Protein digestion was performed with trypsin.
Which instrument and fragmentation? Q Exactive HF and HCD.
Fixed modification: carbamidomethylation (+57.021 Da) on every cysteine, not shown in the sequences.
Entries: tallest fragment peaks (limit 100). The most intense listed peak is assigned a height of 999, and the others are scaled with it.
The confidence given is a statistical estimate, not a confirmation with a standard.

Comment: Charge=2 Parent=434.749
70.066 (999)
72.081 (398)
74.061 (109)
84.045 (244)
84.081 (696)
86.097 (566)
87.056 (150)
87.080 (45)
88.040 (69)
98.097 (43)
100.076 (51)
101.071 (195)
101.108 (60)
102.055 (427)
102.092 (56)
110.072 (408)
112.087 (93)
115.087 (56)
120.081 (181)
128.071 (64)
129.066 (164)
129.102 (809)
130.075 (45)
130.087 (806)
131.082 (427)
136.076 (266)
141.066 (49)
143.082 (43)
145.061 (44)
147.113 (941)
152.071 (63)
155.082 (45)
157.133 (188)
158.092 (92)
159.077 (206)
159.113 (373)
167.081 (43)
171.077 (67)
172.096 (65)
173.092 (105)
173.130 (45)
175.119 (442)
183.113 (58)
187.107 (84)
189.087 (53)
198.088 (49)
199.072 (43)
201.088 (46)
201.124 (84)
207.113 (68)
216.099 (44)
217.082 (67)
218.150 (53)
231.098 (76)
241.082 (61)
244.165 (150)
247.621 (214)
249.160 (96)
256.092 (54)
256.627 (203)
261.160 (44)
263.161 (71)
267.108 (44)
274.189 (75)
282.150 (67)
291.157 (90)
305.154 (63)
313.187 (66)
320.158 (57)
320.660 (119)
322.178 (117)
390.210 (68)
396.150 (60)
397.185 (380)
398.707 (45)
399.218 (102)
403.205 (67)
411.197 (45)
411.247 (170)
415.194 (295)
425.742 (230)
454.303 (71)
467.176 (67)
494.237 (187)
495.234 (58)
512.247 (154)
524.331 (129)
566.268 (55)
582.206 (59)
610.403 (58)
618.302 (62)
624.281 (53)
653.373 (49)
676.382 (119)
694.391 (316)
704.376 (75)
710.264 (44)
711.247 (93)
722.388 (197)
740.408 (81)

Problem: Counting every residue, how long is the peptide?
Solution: Residues: 7.

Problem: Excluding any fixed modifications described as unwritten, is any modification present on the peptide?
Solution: Modifications to report: none.

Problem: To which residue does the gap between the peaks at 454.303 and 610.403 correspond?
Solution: The gap amounts to 156.100; the matching residue is arginine (R) at residue mass 156.101.

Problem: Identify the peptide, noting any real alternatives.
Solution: EERPPLK
Conf.: 95%

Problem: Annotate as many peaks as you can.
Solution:
mz,ion
147.113,y1
454.303,y4
610.403,y5
415.194,b3
512.247,b4
256.627,b4²⁺
305.154,b5²⁺
722.388,b6
129.102,y1-H2O
130.087,y1-NH3
241.082,b2-H2O
397.185,b3-H2O
494.237,b4-H2O
247.621,b4-H2O²⁺
704.376,b6-H2O
102.055,a1
231.098,a2
694.391,a6
425.742,prec-H2O²⁺
70.066,Imm-P
84.045,Imm-E-H2O
84.081,Imm-K-NH3
86.097,Imm-L/I
101.108,Imm-K
112.087,Imm-R-NH3
Probably co-isolated: AGSEIHVR (2+, m/z 434.74): b2 129.066, y1 175.119, b3 216.099, y2 274.189, y3 411.247, y4 524.331, y5 653.373, y6 740.408